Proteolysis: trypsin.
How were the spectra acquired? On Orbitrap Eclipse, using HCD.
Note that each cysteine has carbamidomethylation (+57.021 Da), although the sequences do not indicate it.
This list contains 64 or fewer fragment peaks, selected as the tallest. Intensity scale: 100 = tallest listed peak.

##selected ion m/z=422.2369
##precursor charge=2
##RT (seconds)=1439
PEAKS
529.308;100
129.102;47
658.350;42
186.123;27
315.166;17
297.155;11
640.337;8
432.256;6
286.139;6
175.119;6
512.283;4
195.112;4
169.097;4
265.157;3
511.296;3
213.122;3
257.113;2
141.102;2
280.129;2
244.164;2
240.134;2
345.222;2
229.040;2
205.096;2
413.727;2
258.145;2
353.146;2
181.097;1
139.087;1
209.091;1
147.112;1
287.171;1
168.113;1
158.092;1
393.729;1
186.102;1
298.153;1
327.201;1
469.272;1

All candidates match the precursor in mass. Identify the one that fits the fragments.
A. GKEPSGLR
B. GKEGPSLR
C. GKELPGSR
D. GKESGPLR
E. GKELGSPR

Candidate A, GKEPSGLR.

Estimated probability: 99%
Peak identities: y1-NH3 = 158.092 | b2-H2O = 168.113 | b2-NH3 = 169.097 | y1 = 175.119 | b2 = 186.123 | int(KE-H2O) = 240.134 | int(KE) = 258.145 | y5++ = 265.157 | a3 = 287.171 | b3-H2O = 297.155 | b3 = 315.166 | y3 = 345.222 | y7++ = 393.729 | parent-NH3++ = 413.727 | y4 = 432.256 | y5-H2O = 511.296 | y5-NH3 = 512.283 | y5 = 529.308 | y6-H2O = 640.337 | y6 = 658.350